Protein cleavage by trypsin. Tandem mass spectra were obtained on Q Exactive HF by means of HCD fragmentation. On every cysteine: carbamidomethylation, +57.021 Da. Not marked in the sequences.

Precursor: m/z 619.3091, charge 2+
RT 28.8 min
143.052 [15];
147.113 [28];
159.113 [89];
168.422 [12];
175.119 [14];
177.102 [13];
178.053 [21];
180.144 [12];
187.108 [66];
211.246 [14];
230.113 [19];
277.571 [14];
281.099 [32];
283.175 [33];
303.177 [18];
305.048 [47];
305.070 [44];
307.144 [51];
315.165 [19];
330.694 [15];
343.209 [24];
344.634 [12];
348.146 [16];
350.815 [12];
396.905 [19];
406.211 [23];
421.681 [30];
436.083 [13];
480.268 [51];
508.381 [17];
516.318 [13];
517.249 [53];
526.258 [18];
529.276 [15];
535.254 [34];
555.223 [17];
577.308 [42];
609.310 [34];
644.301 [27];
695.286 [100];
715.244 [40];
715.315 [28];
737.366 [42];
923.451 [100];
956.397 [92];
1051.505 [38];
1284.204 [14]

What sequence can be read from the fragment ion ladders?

The neutral mass of the precursor (m/z 619.3091, 2+) is 1236.604 Da.

y series (read from the C-terminus; start 19.018, water plus a proton):
y? 343.209: +324.191 = residues not identified by this step
y? 480.268: +137.059 = H
y? 609.310: +129.042 = E
y? 737.366: +128.056 = Q
y? 923.451: +186.085 = W
From the end of the y ladder to the whole peptide (MH+): 314.16 = a gap that fits K + W (order open)

Reading from the N-terminal end, the b series starts at a proton (1.007):
b2 187.108: +186.101 = a gap that fits S + V (order open)
b3 315.165: +128.057 = Q
b? 1051.505: +736.340 = residues not identified by this step
What remains between the final b ion and the whole peptide (MH+, less water)? 168.10 = a gap that fits A + P (order open)

Joining the ladders at b 1051.505 and y 343.209: 156.10 = R

From these steps alone: [186.101 Da]QWQEHR[168.10 Da].

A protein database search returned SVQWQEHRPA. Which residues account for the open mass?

Gap 186.101 -> SV (186.100)
Gap 168.10 -> PA (168.090)
Peptide mass: 1236.600 Da (calculated).

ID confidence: 99%
Interpreted peaks: 343.209 y3, 480.268 y4, 609.310 y5, 737.366 y6, 923.451 y7, 187.108 b2, 315.165 b3, 1051.505 b8, 526.258 b8(2+), 517.249 b8-H2O(2+), 159.113 a2